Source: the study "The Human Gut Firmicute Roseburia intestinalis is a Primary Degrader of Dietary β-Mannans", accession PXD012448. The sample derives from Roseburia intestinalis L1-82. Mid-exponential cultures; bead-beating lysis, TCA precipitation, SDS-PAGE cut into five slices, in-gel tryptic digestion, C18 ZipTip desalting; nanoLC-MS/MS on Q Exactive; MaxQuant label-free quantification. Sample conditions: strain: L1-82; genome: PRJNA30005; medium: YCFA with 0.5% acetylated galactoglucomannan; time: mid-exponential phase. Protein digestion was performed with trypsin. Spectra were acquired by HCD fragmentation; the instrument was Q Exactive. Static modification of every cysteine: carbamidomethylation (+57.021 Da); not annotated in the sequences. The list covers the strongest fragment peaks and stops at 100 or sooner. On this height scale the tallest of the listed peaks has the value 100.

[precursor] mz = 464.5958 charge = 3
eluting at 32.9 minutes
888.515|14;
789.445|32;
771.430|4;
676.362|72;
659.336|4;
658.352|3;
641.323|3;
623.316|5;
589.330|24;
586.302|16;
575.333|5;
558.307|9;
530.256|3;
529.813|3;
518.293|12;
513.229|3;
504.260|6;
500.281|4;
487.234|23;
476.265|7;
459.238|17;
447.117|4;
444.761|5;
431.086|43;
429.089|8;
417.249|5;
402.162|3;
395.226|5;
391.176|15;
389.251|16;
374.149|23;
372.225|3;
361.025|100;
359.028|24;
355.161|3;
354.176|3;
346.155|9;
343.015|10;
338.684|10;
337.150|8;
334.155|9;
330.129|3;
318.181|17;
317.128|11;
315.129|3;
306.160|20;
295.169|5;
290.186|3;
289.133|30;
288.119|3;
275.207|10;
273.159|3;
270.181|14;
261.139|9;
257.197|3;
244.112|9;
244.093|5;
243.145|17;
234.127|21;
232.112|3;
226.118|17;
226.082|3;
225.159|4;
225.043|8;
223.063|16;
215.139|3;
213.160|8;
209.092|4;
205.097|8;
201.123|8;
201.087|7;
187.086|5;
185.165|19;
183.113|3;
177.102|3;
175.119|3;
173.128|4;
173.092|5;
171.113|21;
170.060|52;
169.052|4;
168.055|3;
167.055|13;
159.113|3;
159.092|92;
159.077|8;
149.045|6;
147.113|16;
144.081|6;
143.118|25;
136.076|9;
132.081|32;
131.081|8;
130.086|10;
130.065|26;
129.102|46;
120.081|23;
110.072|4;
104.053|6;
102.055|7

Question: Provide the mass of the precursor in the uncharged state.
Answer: 1390.766 Da, obtained as 3 × (m/z − 1.00728).

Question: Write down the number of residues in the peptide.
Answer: 12 residues.

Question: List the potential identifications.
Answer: WFGIVLSAENKK (0.99)

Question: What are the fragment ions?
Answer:
ion	m/z
E immonium	102.055
F immonium	120.081
y1-H2O	129.102
y1-NH3	130.086
y1	147.113
W immonium	159.092
y2-H2O	257.197
GIV internal	270.181
y2	275.207
SAE internal	288.119
y5++	295.169
a2	306.160
AEN internal	315.129
FGI internal	318.181
b2	334.155
y6++	338.684
y3-NH3	372.225
y3	389.251
b3	391.176
y7++	395.226
SAEN internal	402.162
FGIV internal	417.249
y8++	444.761
a4	476.265
y4-H2O	500.281
b4	504.260
y4	518.293
y10++	529.813
y5	589.330
y6-H2O	658.352
y6-NH3	659.336
y6	676.362
y7-H2O	771.430
y7	789.445
y8	888.515

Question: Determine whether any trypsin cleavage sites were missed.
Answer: Missed cleavages: 1; C-terminal to K11.

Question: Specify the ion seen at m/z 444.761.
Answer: m/z: 444.761 | Ion: y8++ | Description: the last 8 residues (VLSAENKK), charge 2+

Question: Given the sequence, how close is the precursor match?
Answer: +3.4 ppm, based on a calculated m/z of 464.5942.